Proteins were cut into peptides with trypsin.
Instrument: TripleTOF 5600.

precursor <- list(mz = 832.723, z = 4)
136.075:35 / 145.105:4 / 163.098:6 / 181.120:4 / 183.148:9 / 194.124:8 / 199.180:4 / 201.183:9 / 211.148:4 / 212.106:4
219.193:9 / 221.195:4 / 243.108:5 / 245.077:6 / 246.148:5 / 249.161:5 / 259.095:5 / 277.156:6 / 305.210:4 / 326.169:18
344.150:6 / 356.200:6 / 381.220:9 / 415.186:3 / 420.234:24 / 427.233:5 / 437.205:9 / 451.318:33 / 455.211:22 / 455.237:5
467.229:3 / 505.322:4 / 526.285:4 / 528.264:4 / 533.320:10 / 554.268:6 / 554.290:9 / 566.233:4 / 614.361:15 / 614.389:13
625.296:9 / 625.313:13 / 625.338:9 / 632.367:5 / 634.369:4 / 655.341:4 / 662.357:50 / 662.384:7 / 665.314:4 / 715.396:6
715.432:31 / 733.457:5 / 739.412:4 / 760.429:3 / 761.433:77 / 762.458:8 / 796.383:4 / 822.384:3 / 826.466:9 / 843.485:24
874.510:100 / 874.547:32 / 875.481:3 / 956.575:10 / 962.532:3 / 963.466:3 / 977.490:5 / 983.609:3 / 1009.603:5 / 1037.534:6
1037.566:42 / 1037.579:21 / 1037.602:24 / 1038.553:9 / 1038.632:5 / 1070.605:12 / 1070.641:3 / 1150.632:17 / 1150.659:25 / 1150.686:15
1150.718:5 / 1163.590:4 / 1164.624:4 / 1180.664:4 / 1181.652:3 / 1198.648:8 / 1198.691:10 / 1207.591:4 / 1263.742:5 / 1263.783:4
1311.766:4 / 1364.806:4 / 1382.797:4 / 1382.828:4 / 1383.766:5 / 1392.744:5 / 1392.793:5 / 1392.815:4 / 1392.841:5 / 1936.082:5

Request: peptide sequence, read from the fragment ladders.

The 4+ precursor ion, m/z 832.723, has neutral mass 3326.863 Da.

With water plus a proton (19.018) as the starting point, the y ladder from the C-terminus reads:
y1 451.318: +432.300 = K(+304.21)
y2 614.389: +163.071 = Y
y3 715.432: +101.043 = T
y4 843.485: +128.053 = Q
y5 956.575: +113.090 = L/I
y6 1070.605: +114.030 = N
y8 1311.766: +241.161 = a gap (could be L/I + Q, in either order)
y9 1382.797: +71.031 = A
y ion 1936.082: +553.285 = unidentified residues
From: last y ion; to: whole peptide (MH+); difference: 1391.79 = unidentified residues

b ions, from the N-terminus, starting at a proton (1.007):
b1 420.234: +419.227 = D with the terminal +304.21
b2 533.320: +113.086 = L/I
b3 662.357: +129.037 = E
b4 761.433: +99.076 = V
b5 874.510: +113.077 = L/I
b6 1037.579: +163.069 = Y
b7 1150.659: +113.080 = L/I
b8 1263.742: +113.083 = L/I
b9 1392.793: +129.051 = E

So far the sequence reads (itraq8)-DLEVLYLLE[gap 553.285]A[gap 241.161]NLQTYK(itraq8), with masses in place of the unread parts. Mass does not tell L from I, so L stands for either.

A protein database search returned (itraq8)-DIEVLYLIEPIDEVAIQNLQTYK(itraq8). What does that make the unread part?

553.285 = PIDEV (calculated 553.275)
241.161 = IQ (calculated 241.143)
The peptide's calculated mass is 3326.847 Da.

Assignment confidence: almost certain
Fragment annotation: immonium Y = 136.075, internal-QN = 243.108, internal-DE = 245.077, internal-LY-CO = 249.161, internal-LY = 277.156, whole tag = 305.210, internal-PID = 326.169, b1 = 420.234, y1 = 451.318, internal-EPID = 455.211, a2 = 505.322, b2 = 533.320, y2 = 614.389, internal-PIDEVA = 625.313, a3 = 634.369, b3 = 662.357, y3 = 715.432, b4 = 761.433, y4-NH3 = 826.466, y4 = 843.485, b5 = 874.510, y5 = 956.575, b6 = 1037.579, y6 = 1070.605, b7 = 1150.659, y7-H2O = 1180.664, y7-NH3 = 1181.652, y7 = 1198.691, b8 = 1263.742, y8 = 1311.766, y9-H2O = 1364.806, y9 = 1382.797, b9 = 1392.793, y14 = 1936.082